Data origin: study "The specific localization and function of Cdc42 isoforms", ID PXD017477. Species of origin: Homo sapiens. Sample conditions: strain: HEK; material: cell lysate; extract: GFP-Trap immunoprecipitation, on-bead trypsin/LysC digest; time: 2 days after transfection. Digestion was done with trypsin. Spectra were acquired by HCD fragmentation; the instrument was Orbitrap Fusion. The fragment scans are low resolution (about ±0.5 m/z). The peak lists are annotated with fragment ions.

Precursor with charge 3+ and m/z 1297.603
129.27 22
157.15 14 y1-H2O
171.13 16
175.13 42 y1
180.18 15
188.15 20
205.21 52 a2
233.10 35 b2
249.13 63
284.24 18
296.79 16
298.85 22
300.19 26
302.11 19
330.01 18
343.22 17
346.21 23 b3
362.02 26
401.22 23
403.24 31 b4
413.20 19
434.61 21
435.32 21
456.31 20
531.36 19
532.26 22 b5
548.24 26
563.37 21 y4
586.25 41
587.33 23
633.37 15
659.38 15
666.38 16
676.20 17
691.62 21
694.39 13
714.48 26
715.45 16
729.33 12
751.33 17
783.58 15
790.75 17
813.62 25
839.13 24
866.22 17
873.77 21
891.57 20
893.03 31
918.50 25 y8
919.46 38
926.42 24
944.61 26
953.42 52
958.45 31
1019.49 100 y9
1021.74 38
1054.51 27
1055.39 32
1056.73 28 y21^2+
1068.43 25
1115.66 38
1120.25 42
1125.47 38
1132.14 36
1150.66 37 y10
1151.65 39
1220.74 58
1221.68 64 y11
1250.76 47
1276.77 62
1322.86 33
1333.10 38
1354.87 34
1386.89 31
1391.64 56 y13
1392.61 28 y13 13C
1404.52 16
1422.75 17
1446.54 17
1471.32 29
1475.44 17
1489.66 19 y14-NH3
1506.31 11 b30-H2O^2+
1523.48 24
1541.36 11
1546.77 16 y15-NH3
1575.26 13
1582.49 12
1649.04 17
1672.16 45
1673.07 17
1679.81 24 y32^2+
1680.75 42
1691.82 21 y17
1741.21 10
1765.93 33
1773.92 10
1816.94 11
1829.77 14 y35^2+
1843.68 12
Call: TMIGEPMNFVHLTHIGSGEM[+15.9949]GAGDGLAMTGAVQEQMR isolated at M+1
Assignment confidence: 0.90
Other possibilities: TMIGEPM[+15.9949]NFVHLTHIGSGEMGAGDGLAMTGAVQEQMR isolated at M+1 (0.05)
Too few site-determining ions to place the modification firmly.
PTMs: oxidation on M20
Calculated mass: 3888.7726 Da
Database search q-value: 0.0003
Taxon: Homo sapiens
Measured neutral mass: 3889.787 Da (M+1 peak)
Residues the ladder does not order: T1-M2, P6-G16, S17-M20, G21-D24, G25-L26, G30-Q33, E34-M36